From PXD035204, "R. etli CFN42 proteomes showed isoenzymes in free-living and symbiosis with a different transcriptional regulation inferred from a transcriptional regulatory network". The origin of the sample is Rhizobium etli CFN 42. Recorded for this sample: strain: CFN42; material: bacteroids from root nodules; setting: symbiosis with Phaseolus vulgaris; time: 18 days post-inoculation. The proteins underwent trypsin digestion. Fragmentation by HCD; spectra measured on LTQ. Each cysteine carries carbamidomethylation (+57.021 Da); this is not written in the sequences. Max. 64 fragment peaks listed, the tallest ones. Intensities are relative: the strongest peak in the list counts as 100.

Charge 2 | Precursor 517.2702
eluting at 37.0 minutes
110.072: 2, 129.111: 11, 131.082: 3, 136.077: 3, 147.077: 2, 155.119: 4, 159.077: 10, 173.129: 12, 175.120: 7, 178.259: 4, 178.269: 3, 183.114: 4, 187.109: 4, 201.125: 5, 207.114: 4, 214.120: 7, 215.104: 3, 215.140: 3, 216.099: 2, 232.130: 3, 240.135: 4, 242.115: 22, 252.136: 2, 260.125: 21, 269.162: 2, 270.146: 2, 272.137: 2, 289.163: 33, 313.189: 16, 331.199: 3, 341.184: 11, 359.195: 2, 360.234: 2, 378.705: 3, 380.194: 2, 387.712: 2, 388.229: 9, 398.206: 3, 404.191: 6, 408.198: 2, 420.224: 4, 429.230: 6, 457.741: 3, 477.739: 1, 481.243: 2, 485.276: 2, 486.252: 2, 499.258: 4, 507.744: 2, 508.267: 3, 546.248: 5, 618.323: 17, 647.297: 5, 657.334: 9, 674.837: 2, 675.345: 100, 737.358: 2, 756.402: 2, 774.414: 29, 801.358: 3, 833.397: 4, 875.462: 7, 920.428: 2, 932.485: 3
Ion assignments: a2 131.08; b2 159.08; int. TV-CO 173.13; y1 175.12; int. TV-H2O 183.11; int. TV 201.13; int. TI 215.14; a3 232.13; b3-H2O 242.12; b3 260.13; y2-NH3 272.14; y2 289.16; a4 331.20; b4-H2O 341.18; b4 359.20; y7-H2O 2+ 378.71; y7 2+ 387.71; b5-H2O 398.21; y3 404.19; y8-H2O 2+ 429.23; y9-H2O 2+ 457.74; b6-H2O 499.26; p-H2O 2+ 508.27; y5 618.32; y6-H2O 657.33; y6 675.35; y7-H2O 756.40; y7 774.41; y8 875.46; y9 932.49
Best hit: TGTVGTIDNR (99%)
Monoisotopic mass: 1032.5200 Da | Intensity explained: 73% | Backbone bonds with an ion: 8 of 9 | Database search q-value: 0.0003 | Organism: Rhizobium etli | Measured neutral mass: 1032.526 Da | Residues whose order the peaks leave open: T6-I7